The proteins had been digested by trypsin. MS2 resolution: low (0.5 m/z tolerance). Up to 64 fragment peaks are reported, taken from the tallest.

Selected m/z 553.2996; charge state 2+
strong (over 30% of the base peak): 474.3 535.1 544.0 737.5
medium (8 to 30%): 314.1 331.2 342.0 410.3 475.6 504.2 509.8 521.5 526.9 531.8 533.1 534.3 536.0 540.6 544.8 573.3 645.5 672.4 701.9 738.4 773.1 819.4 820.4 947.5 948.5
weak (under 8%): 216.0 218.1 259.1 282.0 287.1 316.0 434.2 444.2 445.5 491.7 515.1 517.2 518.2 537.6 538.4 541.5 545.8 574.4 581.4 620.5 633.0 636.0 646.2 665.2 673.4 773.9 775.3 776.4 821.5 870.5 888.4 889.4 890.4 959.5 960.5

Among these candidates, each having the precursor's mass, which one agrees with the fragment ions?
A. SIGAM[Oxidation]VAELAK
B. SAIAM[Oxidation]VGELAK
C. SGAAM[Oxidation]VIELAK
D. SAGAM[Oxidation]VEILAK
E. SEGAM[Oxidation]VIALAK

D, which is SAGAM[Oxidation]VEILAK. In terms of matched b and y ions, the counts are 9 for A, 11 for B, 17 for C, 19 for D and 10 for E.

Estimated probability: 99%
Peak labels: 216.0 b3; 218.1 y2; 259.1 a4; 287.1 b4; 314.1 y3-NH3; 331.2 y3; 410.3 y7++; 434.2 b5; 444.2 y4; 474.3 y9++; 509.8 y10++; 515.1 b6-H2O; 544.0 p-H2O++; 573.3 y5; 574.4 y5 M+1; 672.4 y6; 673.4 y6 M+1; 775.3 b8; 819.4 y7; 870.5 b9-H2O; 888.4 b9; 947.5 y9; 948.5 y9 M+1; 959.5 b10